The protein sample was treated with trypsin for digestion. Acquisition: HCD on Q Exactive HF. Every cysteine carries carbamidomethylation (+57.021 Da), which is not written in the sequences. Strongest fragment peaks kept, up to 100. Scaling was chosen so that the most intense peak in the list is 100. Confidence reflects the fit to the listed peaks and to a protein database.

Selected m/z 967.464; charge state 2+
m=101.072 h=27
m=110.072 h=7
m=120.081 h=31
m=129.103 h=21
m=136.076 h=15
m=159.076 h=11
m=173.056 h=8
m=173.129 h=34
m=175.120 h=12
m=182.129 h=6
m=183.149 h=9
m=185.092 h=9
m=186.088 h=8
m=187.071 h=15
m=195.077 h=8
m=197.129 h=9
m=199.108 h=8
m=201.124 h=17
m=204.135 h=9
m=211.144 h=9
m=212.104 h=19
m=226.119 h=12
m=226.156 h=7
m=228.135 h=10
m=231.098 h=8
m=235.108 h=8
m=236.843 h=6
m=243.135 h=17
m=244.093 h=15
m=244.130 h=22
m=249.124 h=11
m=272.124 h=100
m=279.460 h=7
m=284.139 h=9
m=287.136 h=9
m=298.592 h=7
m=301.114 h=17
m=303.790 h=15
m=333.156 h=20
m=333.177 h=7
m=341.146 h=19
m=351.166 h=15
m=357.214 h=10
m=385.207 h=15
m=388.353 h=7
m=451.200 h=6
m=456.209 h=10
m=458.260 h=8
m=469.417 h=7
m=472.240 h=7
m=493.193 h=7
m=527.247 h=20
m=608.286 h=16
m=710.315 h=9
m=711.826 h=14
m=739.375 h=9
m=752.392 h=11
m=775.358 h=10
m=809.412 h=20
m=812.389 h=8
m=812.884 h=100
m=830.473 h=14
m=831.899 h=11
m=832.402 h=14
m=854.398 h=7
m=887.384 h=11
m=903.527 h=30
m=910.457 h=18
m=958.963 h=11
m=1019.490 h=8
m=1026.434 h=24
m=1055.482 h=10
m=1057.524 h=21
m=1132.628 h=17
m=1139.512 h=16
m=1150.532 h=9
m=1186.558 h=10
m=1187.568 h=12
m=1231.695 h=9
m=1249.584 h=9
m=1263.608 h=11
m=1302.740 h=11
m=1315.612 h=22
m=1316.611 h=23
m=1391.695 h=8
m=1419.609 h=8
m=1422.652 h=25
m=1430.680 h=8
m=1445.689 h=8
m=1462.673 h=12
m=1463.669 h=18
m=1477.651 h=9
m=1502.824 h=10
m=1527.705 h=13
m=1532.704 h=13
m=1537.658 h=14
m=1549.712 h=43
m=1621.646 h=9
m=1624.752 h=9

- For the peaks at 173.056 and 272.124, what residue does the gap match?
  The gap amounts to 99.068; the matching residue is valine (V) at residue mass 99.068.

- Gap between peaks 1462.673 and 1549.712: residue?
  The spacing comes out at 87.039. That corresponds to serine (S), residue mass 87.032.

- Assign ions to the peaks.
  y4 at 527.247, y6 +PK at 752.392, y7 +G at 809.412, y8 +T at 910.457, y9 +F at 1057.524, y10 +E at 1186.558, y11 +E at 1315.612, y12 +F at 1462.673, y13 +S at 1549.712, y13 2+ at 775.358, y14 2+ +I at 831.899, b2 +DG at 173.056, b3 +V at 272.124, b4 +I at 385.207, b5 +S at 472.240, y2-H2O at 243.135, y13-NH3 at 1532.704, b14-NH3 at 1527.705, a3 at 244.130, a4 at 357.214, internal SFEE at 493.193, immonium H at 110.072, immonium F at 120.081, y14 2+ M+1 at 832.402, y10 M+1 at 1187.568, y11 M+1 at 1316.611, y12 M+1 at 1463.669

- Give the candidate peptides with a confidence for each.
  DGVISFEEFTGPKHEEL
Conf.: near certain

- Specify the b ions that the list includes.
  b2, b3, b4 and b5.